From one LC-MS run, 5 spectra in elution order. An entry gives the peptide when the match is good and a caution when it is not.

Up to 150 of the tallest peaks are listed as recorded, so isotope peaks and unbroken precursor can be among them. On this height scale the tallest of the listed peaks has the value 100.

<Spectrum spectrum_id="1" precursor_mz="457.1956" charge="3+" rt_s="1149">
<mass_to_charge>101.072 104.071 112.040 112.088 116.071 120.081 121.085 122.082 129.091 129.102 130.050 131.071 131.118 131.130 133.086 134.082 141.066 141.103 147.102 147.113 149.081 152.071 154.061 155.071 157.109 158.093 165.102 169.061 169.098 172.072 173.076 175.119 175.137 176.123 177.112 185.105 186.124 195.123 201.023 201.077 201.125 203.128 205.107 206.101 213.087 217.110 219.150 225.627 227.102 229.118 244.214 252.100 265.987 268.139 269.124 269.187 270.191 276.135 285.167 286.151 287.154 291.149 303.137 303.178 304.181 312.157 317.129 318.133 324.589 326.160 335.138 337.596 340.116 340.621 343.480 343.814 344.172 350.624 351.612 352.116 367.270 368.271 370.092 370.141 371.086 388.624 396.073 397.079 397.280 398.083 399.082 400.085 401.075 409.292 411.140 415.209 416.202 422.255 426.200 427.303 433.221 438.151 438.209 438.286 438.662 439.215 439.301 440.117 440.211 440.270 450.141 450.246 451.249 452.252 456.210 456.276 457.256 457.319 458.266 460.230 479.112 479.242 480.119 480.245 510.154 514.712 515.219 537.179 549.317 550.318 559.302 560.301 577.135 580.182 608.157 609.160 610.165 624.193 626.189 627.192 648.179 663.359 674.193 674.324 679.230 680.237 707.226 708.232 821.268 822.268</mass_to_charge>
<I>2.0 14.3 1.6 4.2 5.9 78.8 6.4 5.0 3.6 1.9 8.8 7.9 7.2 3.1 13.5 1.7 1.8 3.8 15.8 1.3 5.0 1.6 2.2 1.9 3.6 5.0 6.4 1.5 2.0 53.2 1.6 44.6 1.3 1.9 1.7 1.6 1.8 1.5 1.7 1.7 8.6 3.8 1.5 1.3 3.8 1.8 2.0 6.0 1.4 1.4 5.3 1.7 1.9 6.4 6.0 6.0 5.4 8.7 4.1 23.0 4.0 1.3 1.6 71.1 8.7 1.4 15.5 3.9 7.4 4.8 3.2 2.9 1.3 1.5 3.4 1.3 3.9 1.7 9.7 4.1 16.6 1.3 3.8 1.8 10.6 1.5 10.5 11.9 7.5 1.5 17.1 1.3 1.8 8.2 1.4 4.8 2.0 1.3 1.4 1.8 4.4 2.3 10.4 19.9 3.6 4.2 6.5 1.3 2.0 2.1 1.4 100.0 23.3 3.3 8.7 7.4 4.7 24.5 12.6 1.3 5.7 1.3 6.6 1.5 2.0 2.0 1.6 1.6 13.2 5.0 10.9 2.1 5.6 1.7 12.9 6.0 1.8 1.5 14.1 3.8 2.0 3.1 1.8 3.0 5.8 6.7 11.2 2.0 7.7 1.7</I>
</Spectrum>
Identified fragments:
  175.119 y1 +R
  303.178 y2 +Q
  450.246 y3 +F
  225.627 y3^2
  549.317 y4 +V
  663.359 y5 +N
  229.118 b2 +DL
  440.211 b4 +NP
  608.157 b5 +D(+52.91)
  707.226 b6 +V
  821.268 b7 +N
  157.109 y1-18
  158.093 y1-17
  285.167 y2-18
  286.151 y2-17
  433.221 y3-17
  201.125 a2
  679.230 a6
  276.135 int(FQ)
  479.112 int(NPD(+52.91)V)
  101.072 imm. Q
  112.088 imm. R-17
  120.081 imm. F
  121.085 imm. F iso1
  176.123 y1 iso1
  287.154 y2-17 iso1
  304.181 y2 iso1
  451.249 y3 iso1
  452.252 y3 iso2
  550.318 y4 iso1
  609.160 b5 iso1
  610.165 b5 iso2
  708.232 b6 iso1
  822.268 b7 iso1
Matches:
* DLNPDVNVFQR and an iron(III) ion in place of three protons (+52.911 Da), position not fixed by the fragments (confidence 0.90)

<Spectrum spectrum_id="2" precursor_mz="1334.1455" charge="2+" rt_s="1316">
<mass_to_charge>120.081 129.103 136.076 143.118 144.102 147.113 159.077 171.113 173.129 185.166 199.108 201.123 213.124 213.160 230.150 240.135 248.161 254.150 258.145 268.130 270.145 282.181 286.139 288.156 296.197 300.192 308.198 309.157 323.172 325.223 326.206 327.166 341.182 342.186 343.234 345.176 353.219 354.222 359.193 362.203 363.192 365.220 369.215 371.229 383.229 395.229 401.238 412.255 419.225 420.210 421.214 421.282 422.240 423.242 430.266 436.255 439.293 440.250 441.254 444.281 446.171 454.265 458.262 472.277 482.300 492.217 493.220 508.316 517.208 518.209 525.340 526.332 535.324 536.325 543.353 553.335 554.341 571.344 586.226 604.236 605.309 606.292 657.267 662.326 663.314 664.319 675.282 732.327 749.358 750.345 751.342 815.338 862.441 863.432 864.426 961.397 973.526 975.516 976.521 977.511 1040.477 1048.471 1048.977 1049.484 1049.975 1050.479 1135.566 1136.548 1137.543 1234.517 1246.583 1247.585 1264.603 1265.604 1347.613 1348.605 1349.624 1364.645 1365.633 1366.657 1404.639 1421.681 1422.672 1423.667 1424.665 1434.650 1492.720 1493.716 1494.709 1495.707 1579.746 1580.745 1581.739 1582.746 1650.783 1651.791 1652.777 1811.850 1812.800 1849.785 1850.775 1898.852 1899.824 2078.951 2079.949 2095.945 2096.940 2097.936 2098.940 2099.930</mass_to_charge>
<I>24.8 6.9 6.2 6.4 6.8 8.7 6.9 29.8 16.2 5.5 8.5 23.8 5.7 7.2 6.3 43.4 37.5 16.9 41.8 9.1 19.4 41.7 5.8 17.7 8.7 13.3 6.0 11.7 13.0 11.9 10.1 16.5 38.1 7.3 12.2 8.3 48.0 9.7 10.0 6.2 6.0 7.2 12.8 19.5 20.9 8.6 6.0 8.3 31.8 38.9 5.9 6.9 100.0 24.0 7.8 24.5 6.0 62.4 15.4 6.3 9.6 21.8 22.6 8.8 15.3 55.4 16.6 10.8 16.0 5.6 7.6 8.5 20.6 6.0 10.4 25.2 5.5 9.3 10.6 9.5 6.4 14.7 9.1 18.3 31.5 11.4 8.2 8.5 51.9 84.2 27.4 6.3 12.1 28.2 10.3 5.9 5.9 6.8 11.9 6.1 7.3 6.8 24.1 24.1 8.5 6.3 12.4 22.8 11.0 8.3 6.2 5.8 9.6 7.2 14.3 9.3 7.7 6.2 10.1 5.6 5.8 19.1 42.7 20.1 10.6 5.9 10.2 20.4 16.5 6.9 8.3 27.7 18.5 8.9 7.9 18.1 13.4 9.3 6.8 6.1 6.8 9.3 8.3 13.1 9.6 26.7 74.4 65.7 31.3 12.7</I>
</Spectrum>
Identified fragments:
  147.113 y1 +K
  248.161 y2 +T
  363.192 y3 +N(+0.98)
  420.210 y4 +G
  606.292 y5 +W
  663.314 y6 +G
  750.345 y7 +S
  863.432 y8 +I
  976.521 y9 +L
  1136.548 y10 +C(+57.02)
  1264.603 y11 +Q
  1365.633 y12 +T
  1422.672 y13 +G
  1493.716 y14 +A
  1580.745 y15 +S
  1651.791 y16 +A
  1898.852 y18 +SC(+57.02)
  2096.940 y20 +PT
  1048.977 y20^2
  171.113 b2 +VA
  258.145 b3 +S
  371.229 b4 +I
  458.262 b5 +S
  571.344 b6 +L
  129.103 y1-18
  345.176 y3-18
  732.327 y7-18
  1246.583 y11-18
  2078.951 y20-18
  1040.477 y20-17^2
  240.135 b3-18
  353.219 b4-18
  440.250 b5-18
  553.335 b6-18
  143.118 a2
  230.150 a3
  343.234 a4
  430.266 a5
  543.353 a6
  159.077 int(AS)
  173.129 int(SI-28)
  199.108 int(PT)
  201.123 int(SI)
  268.130 int(PTS-18)
  270.145 int(SIS-18)
  286.139 int(PTS)
  288.156 int(SIS)
  359.193 int(ASIS)
  401.238 int(SISL)
  446.171 int(PTSC(+57.02))
  517.208 int(PTSC(+57.02)A)
  354.222 b4-18 iso1
  421.214 y4 iso1
  441.254 b5-18 iso1
  518.209 int(PTSC(+57.02)A) iso1
  554.341 b6-18 iso1
  664.319 y6 iso1
  751.342 y7 iso1
  1049.484 y20^2 iso1
  1137.543 y10 iso1
  1247.585 y11-18 iso1
  1265.604 y11 iso1
  1423.667 y13 iso1
  1424.665 y13 iso2
  1494.709 y14 iso1
  1495.707 y14 iso2
  1581.739 y15 iso1
  1582.746 y15 iso2
  2079.949 y20-18 iso1
  2097.936 y20 iso1
  2098.940 y20 iso2
  2099.930 y20 iso3
Matches:
* VASISLPTSC(+57.02)ASAGTQC(+57.02)LISGWGN(+0.98)TK (confidence 0.98)
Mods: carbamidomethylation on C10, carbamidomethylation on C17 and deamidation on N24 | Formula: C112H183N31O40S2 | Calculated mass: 2666.2680 Da | Order not fixed by the main ion series: V1-A2, P7-T8, S9-C10

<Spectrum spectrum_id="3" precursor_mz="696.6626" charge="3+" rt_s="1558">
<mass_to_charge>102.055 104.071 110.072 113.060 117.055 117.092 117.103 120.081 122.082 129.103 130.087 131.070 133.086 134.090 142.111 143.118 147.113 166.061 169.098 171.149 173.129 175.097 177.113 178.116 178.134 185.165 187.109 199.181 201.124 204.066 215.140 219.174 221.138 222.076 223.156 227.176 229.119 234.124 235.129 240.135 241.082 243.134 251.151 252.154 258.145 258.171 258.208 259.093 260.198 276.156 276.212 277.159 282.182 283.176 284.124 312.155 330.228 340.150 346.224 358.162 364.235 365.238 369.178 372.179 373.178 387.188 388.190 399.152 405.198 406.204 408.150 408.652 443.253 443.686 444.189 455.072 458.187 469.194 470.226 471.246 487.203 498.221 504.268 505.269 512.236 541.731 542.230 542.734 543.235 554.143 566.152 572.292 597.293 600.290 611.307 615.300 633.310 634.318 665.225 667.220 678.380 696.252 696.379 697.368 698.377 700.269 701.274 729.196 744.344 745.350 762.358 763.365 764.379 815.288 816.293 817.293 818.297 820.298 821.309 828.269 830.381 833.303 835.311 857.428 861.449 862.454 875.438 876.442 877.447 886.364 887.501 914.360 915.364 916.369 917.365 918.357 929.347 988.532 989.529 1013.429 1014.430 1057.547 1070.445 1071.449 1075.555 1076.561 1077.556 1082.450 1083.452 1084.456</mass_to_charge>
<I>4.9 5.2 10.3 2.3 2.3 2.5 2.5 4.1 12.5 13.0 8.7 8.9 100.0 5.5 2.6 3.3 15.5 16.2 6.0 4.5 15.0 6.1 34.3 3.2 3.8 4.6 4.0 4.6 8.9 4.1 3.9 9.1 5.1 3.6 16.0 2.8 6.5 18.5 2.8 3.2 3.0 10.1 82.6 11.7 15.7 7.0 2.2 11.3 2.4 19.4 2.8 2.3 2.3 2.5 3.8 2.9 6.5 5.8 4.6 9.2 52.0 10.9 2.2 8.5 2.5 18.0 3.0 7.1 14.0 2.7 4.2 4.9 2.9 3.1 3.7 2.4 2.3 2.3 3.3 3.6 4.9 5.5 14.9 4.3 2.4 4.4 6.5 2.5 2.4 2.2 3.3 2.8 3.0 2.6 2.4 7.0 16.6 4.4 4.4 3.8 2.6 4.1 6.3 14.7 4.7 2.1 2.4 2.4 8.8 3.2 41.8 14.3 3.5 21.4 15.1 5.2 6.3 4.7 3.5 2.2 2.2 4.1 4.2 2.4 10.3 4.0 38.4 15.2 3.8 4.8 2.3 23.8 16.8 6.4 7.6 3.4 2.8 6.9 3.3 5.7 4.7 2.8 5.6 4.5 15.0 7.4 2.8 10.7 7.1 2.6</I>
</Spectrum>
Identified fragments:
  147.113 y1 +K
  276.156 y2 +E
  405.198 y3 +E
  504.268 y4 +V
  633.310 y5 +E
  762.358 y6 +E
  875.438 y7 +I
  1075.555 y9 +SI
  251.151 b2 +LH
  364.235 b3 +L
  700.269 b6 +PAD(+52.91)
  815.288 b7 +D
  408.150 b7^2
  914.360 b8 +V
  1013.429 b9 +V
  129.103 y1-18
  130.087 y1-17
  258.145 y2-18
  387.188 y3-18
  615.300 y5-18
  744.344 y6-18
  857.428 y7-18
  1057.547 y9-18
  346.224 b3-18
  1082.450 b10-18
  541.731 b10-18^2
  223.156 a2
  886.364 a8
  169.098 int(PA)
  173.129 int(SI-28)
  187.109 int(VS)
  199.181 int(II-28)
  201.124 int(SI)
  215.140 int(IE-28)
  227.176 int(II)
  229.119 int(EV)
  241.082 int(EE-18)
  243.134 int(IE)
  259.093 int(EE)
  282.182 int(LPA)
  340.150 int(EEV-18)
  358.162 int(EEV)
  372.179 int(IEE)
  443.253 int(SIIE)
  471.246 int(IEEV)
  487.203 int(EEVE)
  102.055 imm. E
  110.072 imm. H
  252.154 b2 iso1
  277.159 y2 iso1
  365.238 b3 iso1
  373.178 int(IEE) iso1
  388.190 y3-18 iso1
  406.204 y3 iso1
  505.269 y4 iso1
  634.318 y5 iso1
  745.350 y6-18 iso1
  763.365 y6 iso1
  816.293 b7 iso1
  817.293 b7 iso2
  876.442 y7 iso1
  877.447 y7 iso2
  915.364 b8 iso1
  916.369 b8 iso2
  1014.430 b9 iso1
  1076.561 y9 iso1
  1077.556 y9 iso2
  1083.452 b10-18 iso1
  1084.456 b10-18 iso2
Matches:
* LHLPADDVVSIIEEVEEK plus an iron(III) ion in place of three protons (+52.911 Da), site not determined (confidence 0.90)

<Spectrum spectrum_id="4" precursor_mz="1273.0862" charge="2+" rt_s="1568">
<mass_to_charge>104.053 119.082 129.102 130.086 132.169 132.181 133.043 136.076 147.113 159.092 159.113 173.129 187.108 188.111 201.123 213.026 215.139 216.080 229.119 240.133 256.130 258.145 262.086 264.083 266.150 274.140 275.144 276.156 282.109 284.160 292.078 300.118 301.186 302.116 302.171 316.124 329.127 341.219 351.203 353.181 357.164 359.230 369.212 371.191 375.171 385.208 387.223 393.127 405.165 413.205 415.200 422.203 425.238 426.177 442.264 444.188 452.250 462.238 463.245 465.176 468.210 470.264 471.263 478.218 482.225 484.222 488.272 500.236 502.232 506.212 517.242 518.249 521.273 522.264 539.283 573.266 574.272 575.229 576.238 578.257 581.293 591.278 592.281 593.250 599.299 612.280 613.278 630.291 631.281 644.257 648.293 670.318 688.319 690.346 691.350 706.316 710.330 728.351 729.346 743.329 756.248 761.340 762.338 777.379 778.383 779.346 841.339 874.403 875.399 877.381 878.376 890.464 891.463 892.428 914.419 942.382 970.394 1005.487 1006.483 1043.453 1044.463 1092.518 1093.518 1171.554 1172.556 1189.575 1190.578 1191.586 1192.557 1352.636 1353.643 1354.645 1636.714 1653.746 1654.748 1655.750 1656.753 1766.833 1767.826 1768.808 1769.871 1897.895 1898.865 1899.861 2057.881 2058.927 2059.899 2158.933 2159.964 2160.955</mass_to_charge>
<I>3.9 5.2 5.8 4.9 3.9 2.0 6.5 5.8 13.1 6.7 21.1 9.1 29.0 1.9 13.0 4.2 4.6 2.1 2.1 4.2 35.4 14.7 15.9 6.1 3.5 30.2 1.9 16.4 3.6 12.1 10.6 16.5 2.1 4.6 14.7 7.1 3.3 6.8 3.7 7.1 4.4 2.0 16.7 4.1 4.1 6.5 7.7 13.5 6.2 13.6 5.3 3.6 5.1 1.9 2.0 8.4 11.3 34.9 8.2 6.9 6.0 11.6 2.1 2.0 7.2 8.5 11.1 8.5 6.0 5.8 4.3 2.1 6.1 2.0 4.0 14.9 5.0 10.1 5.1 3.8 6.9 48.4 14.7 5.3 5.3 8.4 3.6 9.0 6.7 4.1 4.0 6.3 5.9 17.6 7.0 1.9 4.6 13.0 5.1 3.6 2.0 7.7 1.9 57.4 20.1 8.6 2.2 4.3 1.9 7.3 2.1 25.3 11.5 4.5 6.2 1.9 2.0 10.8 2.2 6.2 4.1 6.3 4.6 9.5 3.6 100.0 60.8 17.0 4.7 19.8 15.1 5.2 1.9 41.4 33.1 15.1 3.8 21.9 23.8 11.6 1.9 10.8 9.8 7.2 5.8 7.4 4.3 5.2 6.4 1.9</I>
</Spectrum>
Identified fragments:
  147.113 y1 +K
  276.156 y2 +E
  462.238 y3 +W
  591.278 y4 +E
  690.346 y5 +V
  777.379 y6 +S
  890.464 y7 +I
  1005.487 y8 +D
  1092.518 y9 +S
  1189.575 y10 +P
  1352.636 y11 +Y
  1653.746 y14 +N(-17.03)GF
  1766.833 y15 +I
  2158.933 y18 +TC(+57.02)M
  187.108 b2 +SV
  274.140 b3 +S
  387.223 b4 +L
  488.272 b5 +T
  779.346 b7 +C(+57.02)M
  892.428 b8 +I
  1768.808 b16
  129.102 y1-18
  130.086 y1-17
  258.145 y2-18
  573.266 y4-18
  1171.554 y10-18
  1636.714 y14-17
  256.130 b3-18
  369.212 b4-18
  470.264 b5-18
  630.291 b6-18
  761.340 b7-18
  159.113 a2
  359.230 a4
  173.129 int(SL-28)
  201.123 int(SL)
  215.139 int(LT)
  229.119 int(DI)
  262.086 int(TC(+57.02))
  264.083 int(C(+57.02)M-28)
  282.109 int(PSD-18)
  284.160 int(SLT-18)
  292.078 int(C(+57.02)M)
  300.118 int(PSD)
  302.116 int(N(-17.03)GF)
  302.171 int(SLT)
  375.171 int(LTC(+57.02))
  393.127 int(TC(+57.02)M)
  405.165 int(C(+57.02)MI)
  413.205 int(PSDI)
  415.200 int(VEW)
  465.176 int(N(-17.03)GFY)
  500.236 int(PSDIS)
  502.232 int(SVEW)
  506.212 int(LTC(+57.02)M)
  104.053 imm. M
  133.043 imm. C(cam)
  136.076 imm. Y
  159.092 imm. W
  188.111 b2 iso1
  275.144 b3 iso1
  463.245 y3 iso1
  471.263 b5-18 iso1
  574.272 y4-18 iso1
  592.281 y4 iso1
  691.350 y5 iso1
  762.338 b7-18 iso1
  778.383 y6 iso1
  891.463 y7 iso1
  1006.483 y8 iso1
  1093.518 y9 iso1
  1172.556 y10-18 iso1
  1190.578 y10 iso1
  1191.586 y10 iso2
  1353.643 y11 iso1
  1354.645 y11 iso2
  1654.748 y14 iso1
  1655.750 y14 iso2
  1656.753 y14 iso3
  1767.826 y15 iso1
Matches:
* SVSLTC(+57.02)MIN(-17.03)GFYPSDISVEWEK (confidence 0.70)
* other (confidence 0.30)

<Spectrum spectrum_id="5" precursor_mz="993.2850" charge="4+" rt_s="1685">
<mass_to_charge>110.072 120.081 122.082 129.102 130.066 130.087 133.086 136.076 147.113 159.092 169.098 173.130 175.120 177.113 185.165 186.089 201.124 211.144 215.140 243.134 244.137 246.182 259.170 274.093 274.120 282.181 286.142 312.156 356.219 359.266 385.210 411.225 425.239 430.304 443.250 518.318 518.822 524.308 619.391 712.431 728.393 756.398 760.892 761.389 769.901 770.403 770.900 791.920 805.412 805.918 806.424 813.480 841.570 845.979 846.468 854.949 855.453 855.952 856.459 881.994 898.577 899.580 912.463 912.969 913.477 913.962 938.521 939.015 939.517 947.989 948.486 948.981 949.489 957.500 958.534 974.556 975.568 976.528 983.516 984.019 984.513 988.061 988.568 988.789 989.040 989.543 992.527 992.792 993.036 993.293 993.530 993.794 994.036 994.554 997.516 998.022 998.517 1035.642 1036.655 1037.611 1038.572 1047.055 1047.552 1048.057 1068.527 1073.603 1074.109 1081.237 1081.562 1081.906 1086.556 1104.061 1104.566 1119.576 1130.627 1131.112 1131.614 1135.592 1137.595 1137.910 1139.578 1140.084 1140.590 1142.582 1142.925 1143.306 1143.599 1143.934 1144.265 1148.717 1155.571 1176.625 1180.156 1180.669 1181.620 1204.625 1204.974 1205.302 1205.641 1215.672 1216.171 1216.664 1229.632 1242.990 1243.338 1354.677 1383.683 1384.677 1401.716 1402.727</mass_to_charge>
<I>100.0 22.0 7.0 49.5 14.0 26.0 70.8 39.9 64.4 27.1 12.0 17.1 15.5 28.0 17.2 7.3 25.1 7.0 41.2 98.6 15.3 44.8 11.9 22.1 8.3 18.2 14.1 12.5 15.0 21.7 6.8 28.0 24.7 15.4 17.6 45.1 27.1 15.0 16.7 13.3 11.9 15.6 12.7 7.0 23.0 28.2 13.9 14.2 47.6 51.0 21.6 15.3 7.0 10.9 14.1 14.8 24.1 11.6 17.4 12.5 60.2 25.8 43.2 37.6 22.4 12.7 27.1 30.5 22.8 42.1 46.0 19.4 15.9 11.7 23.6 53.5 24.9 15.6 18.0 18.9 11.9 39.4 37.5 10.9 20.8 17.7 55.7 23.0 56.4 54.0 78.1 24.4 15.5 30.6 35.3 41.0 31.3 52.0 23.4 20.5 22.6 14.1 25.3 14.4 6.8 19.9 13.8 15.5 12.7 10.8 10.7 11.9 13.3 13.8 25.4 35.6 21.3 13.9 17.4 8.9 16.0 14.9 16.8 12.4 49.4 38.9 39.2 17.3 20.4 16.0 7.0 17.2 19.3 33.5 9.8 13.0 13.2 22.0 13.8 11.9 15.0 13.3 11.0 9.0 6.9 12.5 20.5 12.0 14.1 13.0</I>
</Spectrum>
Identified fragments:
  147.113 y1 +K
  246.182 y2 +V
  359.266 y3 +L
  430.304 y4 +A
  898.577 y10
  1035.642 y11 +H
  518.318 y11^2
  1148.717 y12 +L
  845.979 y17^2
  938.521 y19^2 +NA
  988.061 y20^2 +V
  1130.627 y23^2 +DAV
  1180.156 y24^2 +V
  1215.672 y25^2 +A
  1142.925 y33^3
  1204.974 y35^3 +SV
  243.134 b2 +IE
  356.219 b3 +L
  443.250 b4 +S
  728.393 b6 +VW
  1086.556 b9 +KDD
  1401.716 b12 +LTT
  769.901 b13^2 +H
  805.412 b14^2 +A
  854.949 b15^2 +V
  912.463 b16^2 +D
  947.989 b17^2 +A
  997.516 b18^2 +V
  1047.055 b19^2 +V
  1104.061 b20^2 +N
  1139.578 b21^2 +A
  1142.582 b33^3
  129.102 y1-18
  130.087 y1-17
  425.239 b4-18
  524.308 b5-18
  1068.527 b9-18
  1181.620 b10-18
  760.892 b13-18^2
  215.140 a2
  992.792 prec^4
  173.130 int(LS-28)
  186.089 int(NA)
  201.124 int(LS)
  286.142 int(AVD)
  385.210 int(VDAV)
  110.072 imm. H
  159.092 imm. W
  244.137 b2 iso1
  518.822 y11^2 iso1
  761.389 b13-18^2 iso1
  770.403 b13^2 iso1
  770.900 b13^2 iso2
  805.918 b14^2 iso1
  806.424 b14^2 iso2
  855.453 b15^2 iso1
  855.952 b15^2 iso2
  856.459 b15^2 iso3
  899.580 y10 iso1
  912.969 b16^2 iso1
  913.477 b16^2 iso2
  939.015 y19^2 iso1
  939.517 y19^2 iso2
  948.486 b17^2 iso1
  948.981 b17^2 iso2
  949.489 b17^2 iso3
  988.568 y20^2 iso1
  993.036 prec^4 iso1
  993.293 prec^4 iso2
  998.022 b18^2 iso1
  998.517 b18^2 iso2
  1047.552 b19^2 iso1
  1048.057 b19^2 iso2
  1104.566 b20^2 iso1
  1140.084 b21^2 iso1
  1140.590 b21^2 iso2
  1205.302 y35^3 iso1
  1205.641 y35^3 iso2
  1216.171 y25^2 iso1
  1216.664 y25^2 iso2
  1402.727 b12 iso1
Matches:
* IELSVWKDDLTTHAVDAVVNAANEDLLHGGGLALALVK at M+2 (confidence 0.99)
Mods: none | Formula: C177H287N47O56 | Calculated mass: 3967.1055 Da | Order not fixed by the main ion series: I1-E2, K7-D9, L10-T12, A22-L26, G29-A33

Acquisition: The study covers Homo sapiens and Mus musculus. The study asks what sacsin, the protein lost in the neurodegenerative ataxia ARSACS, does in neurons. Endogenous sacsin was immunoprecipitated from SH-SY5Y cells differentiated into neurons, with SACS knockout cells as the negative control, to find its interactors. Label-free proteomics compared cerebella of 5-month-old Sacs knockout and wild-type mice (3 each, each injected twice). Mouse cerebellum lysed in 8 M urea, in-solution trypsin digestion, label-free nLC-ESI-MS/MS on Orbitrap Exploris 480; sacsin immunoprecipitation eluates from differentiated SH-SY5Y cells analysed on Q Exactive HF. Sample details: strain: SH-SY5Y; material: SH-SY5Y cells differentiated into neurons; genotype: SACS knockout; treatment: anti-sacsin immunoprecipitation; extract: sacsin immunoprecipitation eluate; method: Q Exactive HF. The sample was digested using trypsin. Fragmentation = HCD.